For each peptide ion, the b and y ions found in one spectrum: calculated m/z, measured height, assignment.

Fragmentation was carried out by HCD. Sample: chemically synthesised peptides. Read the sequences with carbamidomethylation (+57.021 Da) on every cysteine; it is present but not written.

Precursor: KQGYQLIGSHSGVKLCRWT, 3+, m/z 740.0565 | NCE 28
120.066 / 0.09 [y1]
257.161 / 0.16 [b2]
314.182 / 0.03 [b3]
432.231 / 0.04 [y6++]
462.246 / 0.10 [y3]
477.246 / 0.05 [b4]
510.276 / 0.06 [y8++]
553.792 / 0.20 [y9++]
556.796 / 0.13 [b10++]
600.312 / 0.13 [b11++]
605.304 / 0.07 [b5]
628.823 / 0.10 [b12++]
665.838 / 0.11 [y11++]
678.357 / 0.18 [b13++]
694.349 / 0.55 [y12++]
718.388 / 0.13 [b6]
735.361 / 0.30 [y5]
742.404 / 0.09 [b14++]
750.891 / 0.29 [y13++]
798.946 / 0.07 [b15++]
807.433 / 0.29 [y14++]
831.472 / 0.10 [b7]
863.456 / 0.35 [y6]
871.462 / 0.25 [y15++]
952.994 / 0.13 [y16++]
962.524 / 0.05 [y7]
975.526 / 0.13 [b9]
981.504 / 1.00 [y17++]
1019.545 / 0.24 [y8]
1045.534 / 0.49 [y18++]
1106.578 / 0.23 [y9]
1112.585 / 0.05 [b10]
1243.636 / 0.06 [y10]
1387.690 / 0.04 [y12]

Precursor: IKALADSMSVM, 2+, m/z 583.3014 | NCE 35
150.058 / 1.00 [y1]
242.186 / 0.11 [b2]
249.127 / 0.24 [y2]
306.689 / 0.01 [b6++]
313.223 / 0.11 [b3]
336.159 / 0.01 [y3]
350.205 / 0.02 [b7++]
426.307 / 0.05 [b4]
459.242 / 0.02 [b9++]
497.345 / 0.07 [b5]
612.372 / 0.11 [b6]
699.404 / 0.15 [b7]
830.444 / 0.10 [b8]
917.476 / 0.18 [b9]
1016.544 / 0.03 [b10]
1052.511 / 0.01 [y10]

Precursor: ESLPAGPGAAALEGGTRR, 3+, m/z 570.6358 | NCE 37
175.119 / 0.19 [y1]
217.082 / 0.12 [b2]
273.659 / 0.02 [y5++]
330.166 / 0.02 [b3]
430.241 / 0.02 [y8++]
465.759 / 0.03 [y9++]
501.278 / 0.02 [y10++]
529.789 / 0.07 [y11++]
546.311 / 0.07 [y5]
578.315 / 0.27 [y12++]
606.826 / 0.64 [y13++]
642.344 / 0.56 [y14++]
675.353 / 0.03 [y6]
690.871 / 1.00 [y15++]
747.413 / 0.04 [y16++]
859.474 / 0.02 [y8]
930.512 / 0.03 [y9]

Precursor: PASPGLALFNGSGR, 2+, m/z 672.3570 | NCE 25
169.097 / 0.33 [b2]
175.119 / 0.01 [y1]
232.140 / 0.01 [y2]
256.129 / 0.75 [b3]
376.194 / 0.08 [y4]
410.203 / 0.04 [b5]
411.217 / 0.01 [y8++]
490.237 / 0.12 [y5]
523.287 / 0.10 [b6]
544.796 / 0.91 [y11++]
588.312 / 0.75 [y12++]
594.325 / 0.10 [b7]
637.305 / 0.29 [y6]
707.409 / 0.05 [b8]
750.389 / 0.31 [y7]
821.426 / 0.41 [y8]
854.477 / 0.01 [b9]
934.510 / 0.10 [y9]
991.532 / 0.13 [y10]
1088.585 / 1.00 [y11]
1175.617 / 0.29 [y12]
1246.654 / 0.10 [y13]

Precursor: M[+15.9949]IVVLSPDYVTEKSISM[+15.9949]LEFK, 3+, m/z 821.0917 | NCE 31
147.113 / 0.18 [y1]
261.127 / 0.80 [b2]
294.181 / 0.26 [y2]
360.195 / 1.00 [b3]
423.224 / 0.03 [y3]
459.264 / 0.22 [b4]
714.376 / 0.05 [y12++]
770.375 / 0.11 [y6]
795.908 / 0.10 [y13++]
901.948 / 0.46 [y15++]
945.464 / 0.64 [y16++]
970.491 / 0.38 [y8]
1002.006 / 0.52 [y17++]
1020.026 / 0.12 [b18++]
1051.540 / 0.39 [y18++]
1098.586 / 0.05 [y9]
1101.074 / 0.34 [y19++]
1157.616 / 0.13 [y20++]
1227.629 / 0.11 [y10]
1328.677 / 0.17 [y11]

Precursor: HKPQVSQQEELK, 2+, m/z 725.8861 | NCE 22
260.197 / 0.04 [y2]
266.161 / 0.65 [b2]
389.239 / 0.02 [y3]
590.341 / 0.02 [b5]
593.309 / 0.05 [y10++]
596.291 / 0.02 [b10++]
652.833 / 0.07 [b11++]
657.357 / 0.16 [y11++]
861.431 / 0.03 [y7]
1185.611 / 1.00 [y10]
1191.575 / 0.04 [b10]

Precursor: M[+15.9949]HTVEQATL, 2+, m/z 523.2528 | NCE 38
132.102 / 0.47 [y1]
233.150 / 0.70 [y2]
285.102 / 1.00 [b2]
307.634 / 0.15 [b5++]
371.663 / 0.06 [b6++]
386.149 / 0.48 [b3]
407.182 / 0.02 [b7++]
485.218 / 0.40 [b4]
614.260 / 0.75 [b5]
742.319 / 0.52 [b6]
813.356 / 0.18 [b7]

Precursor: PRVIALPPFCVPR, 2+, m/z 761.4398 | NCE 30
175.119 / 0.37 [y1]
254.161 / 0.51 [b2]
272.172 / 0.12 [y2]
650.435 / 0.44 [b6]
872.445 / 1.00 [y7]
985.529 / 0.11 [y8]
1056.566 / 0.15 [y9]
1169.650 / 0.25 [y10]
1250.708 / 0.15 [b11]
1268.718 / 0.50 [y11]

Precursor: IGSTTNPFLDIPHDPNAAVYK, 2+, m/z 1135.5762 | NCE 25
310.176 / 0.05 [y2]
409.245 / 0.05 [y3]
480.282 / 0.04 [y4]
556.280 / 0.05 [y10++]
574.283 / 0.14 [b6]
762.414 / 0.46 [y7]
818.404 / 0.04 [b8]
848.938 / 0.16 [y15++]
877.441 / 0.05 [y8]
905.960 / 0.11 [y16++]
931.458 / 0.12 [b18++]
931.488 / 0.12 [b9]
956.484 / 0.09 [y17++]
980.992 / 0.11 [b19++]
1046.515 / 0.34 [b10]
1050.523 / 0.12 [y19++]
1062.523 / 0.14 [b20++]
1079.034 / 0.05 [y20++]
1111.553 / 1.00 [y10]
1159.599 / 0.36 [b11]
1224.637 / 0.32 [y11]
1339.664 / 0.22 [y12]
1393.711 / 0.04 [b13]
1452.748 / 0.05 [y13]
1508.738 / 0.24 [b14]
1599.817 / 0.04 [y14]
1696.869 / 0.19 [y15]

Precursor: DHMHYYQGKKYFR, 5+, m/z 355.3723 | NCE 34
175.119 / 1.00 [y1]
243.129 / 0.03 [y3++]
253.093 / 0.75 [b2]
261.100 / 0.11 [b4++]
266.826 / 0.03 [y6+++]
307.176 / 0.09 [y4++]
322.187 / 0.80 [y2]
342.632 / 0.07 [b5++]
371.224 / 0.09 [y5++]
384.134 / 0.33 [b3]
399.735 / 0.20 [y6++]
424.163 / 0.02 [b6++]
463.764 / 0.05 [y7++]
463.907 / 0.04 [y10+++]
485.251 / 0.76 [y3]
521.193 / 0.25 [b4]
545.296 / 0.13 [y8++]
613.346 / 0.49 [y4]
684.256 / 0.09 [b5]
741.441 / 0.04 [y5]
798.462 / 0.09 [y6]

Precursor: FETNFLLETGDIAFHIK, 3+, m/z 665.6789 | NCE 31
147.113 / 0.17 [y1]
260.197 / 0.16 [y2]
277.118 / 0.81 [b2]
364.726 / 0.06 [y6++]
378.166 / 0.08 [b3]
397.256 / 0.47 [y3]
422.240 / 0.06 [y7++]
450.751 / 0.07 [y8++]
492.209 / 0.06 [b4]
501.274 / 0.20 [y9++]
544.324 / 0.42 [y4]
615.361 / 0.78 [y5]
622.338 / 0.05 [y11++]
639.277 / 0.37 [b5]
728.445 / 0.31 [y6]
752.361 / 0.21 [b6]
843.472 / 0.25 [y7]
859.959 / 0.16 [y15++]
865.445 / 0.16 [b7]
900.494 / 0.76 [y8]
924.481 / 0.09 [y16++]
1001.541 / 1.00 [y9]
1130.584 / 0.69 [y10]
1243.668 / 0.47 [y11]
1356.752 / 0.17 [y12]

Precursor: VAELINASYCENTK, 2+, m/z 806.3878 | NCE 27
147.113 / 0.02 [y1]
171.113 / 0.22 [b2]
248.160 / 0.03 [y2]
300.155 / 0.47 [b3]
362.203 / 0.05 [y3]
413.239 / 0.42 [b4]
491.246 / 0.05 [y4]
526.324 / 0.12 [b5]
543.730 / 0.01 [y9++]
600.272 / 0.02 [y10++]
640.366 / 0.03 [b6]
651.277 / 0.12 [y5]
656.814 / 0.01 [y11++]
711.404 / 0.06 [b7]
721.335 / 0.02 [y12++]
756.854 / 0.01 [y13++]
798.436 / 0.01 [b8]
814.340 / 0.15 [y6]
901.372 / 0.45 [y7]
961.499 / 0.01 [b9]
972.409 / 0.32 [y8]
1086.452 / 1.00 [y9]
1199.536 / 0.43 [y10]
1312.620 / 0.13 [y11]
1441.663 / 0.05 [y12]
1512.700 / 0.01 [y13]